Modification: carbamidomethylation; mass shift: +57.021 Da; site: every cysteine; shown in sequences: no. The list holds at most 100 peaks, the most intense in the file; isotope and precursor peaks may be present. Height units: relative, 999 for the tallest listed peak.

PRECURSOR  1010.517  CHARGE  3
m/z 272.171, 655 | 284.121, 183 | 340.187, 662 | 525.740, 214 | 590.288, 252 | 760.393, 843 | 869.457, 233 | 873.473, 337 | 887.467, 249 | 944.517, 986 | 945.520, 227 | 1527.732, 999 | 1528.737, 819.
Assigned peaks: y5+ (590.288) | y7+ +GL (760.393) | y8+ +L (873.473) | y9+ +A (944.517) | y15+ (1527.732) | b9+ (887.467) | b9-H2O+ (869.457) | PGE internal (284.121) | PLE internal (340.187) | y9+ iso1 (945.520) | y15+ iso1 (1528.737)
What it could be:
1. SNLVGM[+15.9949]GVIPLEYLPGENADALGLTGQER - possible
Neutral mass: 3028.529 Da

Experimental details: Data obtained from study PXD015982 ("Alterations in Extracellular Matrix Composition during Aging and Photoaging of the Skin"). Material from Homo sapiens was analysed. Cryo-milled skin was extracted step-wise into a cellular fraction (NaCl/CHAPS), a soluble ECM fraction (chaotrope) and an insoluble ECM fraction (CNBr digest). Each fraction was digested by FASP with trypsin and analysed by nanoLC C18 120-min gradient on an LTQ Orbitrap Velos with top-20 CID. Sample details: material: skin, forearm (sun-exposed); extract: cellular fraction (NaCl/CHAPS). The protease used was trypsin. Acquisition instrument: LTQ Orbitrap Velos.